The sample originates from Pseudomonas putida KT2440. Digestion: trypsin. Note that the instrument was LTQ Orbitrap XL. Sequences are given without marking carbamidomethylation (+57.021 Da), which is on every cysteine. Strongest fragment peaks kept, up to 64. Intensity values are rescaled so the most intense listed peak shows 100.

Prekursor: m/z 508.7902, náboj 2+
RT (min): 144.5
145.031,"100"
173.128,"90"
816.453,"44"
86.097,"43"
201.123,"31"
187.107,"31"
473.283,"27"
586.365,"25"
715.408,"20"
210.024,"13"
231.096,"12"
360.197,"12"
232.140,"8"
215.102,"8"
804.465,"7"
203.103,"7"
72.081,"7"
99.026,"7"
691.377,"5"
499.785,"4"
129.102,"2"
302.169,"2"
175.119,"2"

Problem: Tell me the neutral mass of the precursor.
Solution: Evaluating 2 × (m/z − 1.00728) gives 1015.566 Da.

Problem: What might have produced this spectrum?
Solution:
1) SLTELLQGR	0.99

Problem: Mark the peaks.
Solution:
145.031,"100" [?]
173.128,"90" [a2]
816.453,"44" [y7]
86.097,"43" [L/I immonium]
201.123,"31" [b2]
187.107,"31" [?]
473.283,"27" [y4]
586.365,"25" [y5]
715.408,"20" [y6]
210.024,"13" [?]
231.096,"12" [internal TE]
360.197,"12" [y3]
232.140,"8" [y2]
215.102,"8" [?]
804.465,"7" [?]
203.103,"7" [internal TE-CO]
72.081,"7" [?]
99.026,"7" [?]
691.377,"5" [?]
499.785,"4" [prec-H2O^2]
129.102,"2" [?]
302.169,"2" [b3]
175.119,"2" [y1]